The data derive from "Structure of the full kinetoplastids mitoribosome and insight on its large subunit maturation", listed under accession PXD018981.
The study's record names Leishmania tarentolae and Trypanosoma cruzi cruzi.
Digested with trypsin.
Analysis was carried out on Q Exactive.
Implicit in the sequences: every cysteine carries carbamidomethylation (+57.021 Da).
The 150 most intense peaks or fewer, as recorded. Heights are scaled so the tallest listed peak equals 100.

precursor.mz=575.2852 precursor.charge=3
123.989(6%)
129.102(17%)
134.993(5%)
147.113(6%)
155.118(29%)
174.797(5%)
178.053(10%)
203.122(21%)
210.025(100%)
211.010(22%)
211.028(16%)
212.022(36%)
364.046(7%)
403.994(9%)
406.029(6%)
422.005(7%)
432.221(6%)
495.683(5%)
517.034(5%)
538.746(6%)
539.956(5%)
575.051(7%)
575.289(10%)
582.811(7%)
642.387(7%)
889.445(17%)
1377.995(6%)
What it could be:
  VMEAEFKSCPADLVK | 90%
Molecular formula: C75H122N18O24S2
Theoretical neutral mass: 1722.8321 Da
Explained intensity: 22%
Bonds covered: 4 of 14
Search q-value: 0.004
Measured neutral mass: 1722.834 Da
Peak assignments:
m/z 129.102: y(1)-H2O+
m/z 147.113: y(1)+
m/z 203.122: a(2)+
m/z 575.289: prec+++
m/z 582.811: y(10)++
m/z 642.387: y(6)+
m/z 889.445: y(8)+